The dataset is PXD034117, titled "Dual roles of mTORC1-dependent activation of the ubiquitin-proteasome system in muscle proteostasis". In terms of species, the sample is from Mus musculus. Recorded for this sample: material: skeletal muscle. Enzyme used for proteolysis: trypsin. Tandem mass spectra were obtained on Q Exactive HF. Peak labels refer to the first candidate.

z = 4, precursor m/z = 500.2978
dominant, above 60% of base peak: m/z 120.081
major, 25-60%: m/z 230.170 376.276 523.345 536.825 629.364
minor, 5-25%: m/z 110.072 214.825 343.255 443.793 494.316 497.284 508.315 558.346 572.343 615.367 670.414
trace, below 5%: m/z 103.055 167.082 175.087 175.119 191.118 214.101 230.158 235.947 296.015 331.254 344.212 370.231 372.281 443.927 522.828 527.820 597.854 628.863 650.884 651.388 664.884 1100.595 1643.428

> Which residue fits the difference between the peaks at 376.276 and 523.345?
The observed gap, 147.069, agrees with the residue mass of phenylalanine (F), 147.068.

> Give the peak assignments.
120.081,immonium F
523.345,y2+
629.364,b8++
376.276,y1+
230.170,intact tag
536.825,b6++
443.793,b4++
572.343,b7++
508.315,b5++
670.414,y3+
343.255,b1+
527.820,b6-H2O++
664.884,b9++

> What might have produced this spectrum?
[TMT6plex]-IAK[TMT6plex]DEGANAFFK[TMT6plex]
Est. probability: 0.99

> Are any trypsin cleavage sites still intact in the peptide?
Cleavage did not occur after K3; the total is 1.

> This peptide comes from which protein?
ADP/ATP translocase 1 (Slc25a4, P48962), residues 261 to 272.